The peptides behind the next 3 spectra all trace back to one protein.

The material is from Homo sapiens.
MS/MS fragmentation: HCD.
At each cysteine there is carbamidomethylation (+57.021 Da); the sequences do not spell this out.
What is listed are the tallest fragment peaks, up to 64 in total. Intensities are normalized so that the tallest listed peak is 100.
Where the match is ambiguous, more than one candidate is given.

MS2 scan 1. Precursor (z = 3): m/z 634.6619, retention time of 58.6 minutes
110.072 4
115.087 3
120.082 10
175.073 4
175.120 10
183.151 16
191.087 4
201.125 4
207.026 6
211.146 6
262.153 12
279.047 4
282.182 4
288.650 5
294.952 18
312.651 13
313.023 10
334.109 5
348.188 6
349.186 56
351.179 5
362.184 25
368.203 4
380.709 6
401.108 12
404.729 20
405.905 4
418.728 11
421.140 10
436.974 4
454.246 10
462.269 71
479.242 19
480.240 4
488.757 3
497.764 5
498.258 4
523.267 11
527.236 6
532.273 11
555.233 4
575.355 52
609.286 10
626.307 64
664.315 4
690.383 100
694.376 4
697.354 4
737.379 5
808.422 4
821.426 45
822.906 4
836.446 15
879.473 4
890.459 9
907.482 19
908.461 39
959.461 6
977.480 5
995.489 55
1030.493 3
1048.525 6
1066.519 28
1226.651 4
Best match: VNHQFPLASSMDLLSSR [confident]
Explained peaks: y6 = 690.383, y4 = 462.269, b5 = 626.307, y3 = 349.186, y9 = 995.489, y5 = 575.355, y7 = 821.426, y8 = 908.461, y10 = 1066.519, b6++ = 362.184, b8 = 907.482, b4 = 479.242, PL-CO internal = 183.151, b7 = 836.446, y2 = 262.153, b10-H2O++ = 532.273, b7++ = 418.728, b8++ = 454.246, SSMD internal = 421.140, Imm-F = 120.082, b5-NH3 = 609.286, y1 = 175.120, b8-NH3 = 890.459, y10-H2O = 1048.525, NHQF internal = 527.236, PL internal = 211.146, SMD internal = 334.109, b3 = 351.179, b9++ = 497.764, b9-NH3 = 977.480, SS internal = 175.073, PLA internal = 282.182, LS internal = 201.125, b12++ = 664.315, Imm-H = 110.072, b9-H2O++ = 488.757

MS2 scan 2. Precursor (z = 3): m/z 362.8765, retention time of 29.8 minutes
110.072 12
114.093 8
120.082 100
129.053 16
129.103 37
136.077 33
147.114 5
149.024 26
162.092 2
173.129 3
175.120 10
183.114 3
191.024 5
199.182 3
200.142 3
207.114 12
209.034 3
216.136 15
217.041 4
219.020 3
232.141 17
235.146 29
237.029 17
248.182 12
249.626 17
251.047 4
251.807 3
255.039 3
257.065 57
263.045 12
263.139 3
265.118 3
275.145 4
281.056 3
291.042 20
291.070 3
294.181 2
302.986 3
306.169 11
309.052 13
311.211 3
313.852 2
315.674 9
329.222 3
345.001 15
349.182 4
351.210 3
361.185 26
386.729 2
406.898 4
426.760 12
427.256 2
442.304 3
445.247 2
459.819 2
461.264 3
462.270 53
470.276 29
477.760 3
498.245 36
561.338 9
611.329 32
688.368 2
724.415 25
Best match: FSKLLHEGR [confident]
Explained peaks: Imm-F = 120.082, y4 = 498.245, y5 = 611.329, y8++ = 470.276, y3 = 361.185, y6 = 724.415, y2 = 232.141, y4++ = 249.626, SK internal = 216.136, Imm-H = 110.072, y7++ = 426.760, a2 = 207.114, y5++ = 306.169, y1 = 175.120, y8-H2O++ = 461.264, SKL internal = 329.222, SKL-H2O internal = 311.211, SKLL internal = 442.304, y8+++ = 313.852

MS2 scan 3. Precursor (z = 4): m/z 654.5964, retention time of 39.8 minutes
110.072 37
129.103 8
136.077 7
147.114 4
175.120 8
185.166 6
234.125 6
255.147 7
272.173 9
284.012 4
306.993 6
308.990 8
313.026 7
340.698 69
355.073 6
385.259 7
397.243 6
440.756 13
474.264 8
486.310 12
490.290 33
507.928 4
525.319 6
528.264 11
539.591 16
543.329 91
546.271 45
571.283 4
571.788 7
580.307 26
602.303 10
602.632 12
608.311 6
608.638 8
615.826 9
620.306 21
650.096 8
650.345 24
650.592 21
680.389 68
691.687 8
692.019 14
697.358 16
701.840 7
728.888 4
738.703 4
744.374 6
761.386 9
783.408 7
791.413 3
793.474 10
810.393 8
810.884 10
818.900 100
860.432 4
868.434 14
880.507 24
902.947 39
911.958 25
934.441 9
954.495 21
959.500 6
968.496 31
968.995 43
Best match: RSPLAEHRPDAYQDVSIHGTLPR [confident]
Explained peaks: b14++ = 818.900, y5 = 543.329, y6++ = 340.698, y6 = 680.389, b14+++ = 546.271, b17++ isotope = 968.995, b16-H2O++ = 902.947, Imm-H = 110.072, y9++ = 490.290, b17++ = 968.496, b10++ = 580.307, b16++ = 911.958, y8 = 880.507, precursor-NH3++++ = 650.345, precursor-NH3++++ isotope = 650.592, b12++ = 697.358, b15++ = 868.434, b18+++ isotope = 692.019, y8++ = 440.756, y4 = 486.310, y7 = 793.474, b13++ = 761.386, y2 = 272.173, b11++ = 615.826, precursor-H2O++++ = 650.096, b8++ = 474.264, b14-NH3++ = 810.393, y1 = 175.120, b18+++ = 691.687, Imm-Y = 136.077, b10-NH3++ = 571.788, y2-NH3 = 255.147, y3 = 385.259, b17-H2O++ = 959.500, b5 = 525.319, b16+++ = 608.311, y7++ = 397.243, b20+++ = 744.374, b13+++ = 507.928, y13++ = 728.888, b7 = 791.413

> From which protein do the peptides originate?
Breast cancer anti-estrogen resistance protein 3 (BCAR3, O75815).

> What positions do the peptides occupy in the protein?
VNHQFPLASSMDLLSSR (15-31), RSPLAEHRPDAYQDVSIHGTLPR (31-53), FSKLLHEGR (687-695).

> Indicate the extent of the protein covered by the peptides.
covered=48; length=825 residues; coverage=6%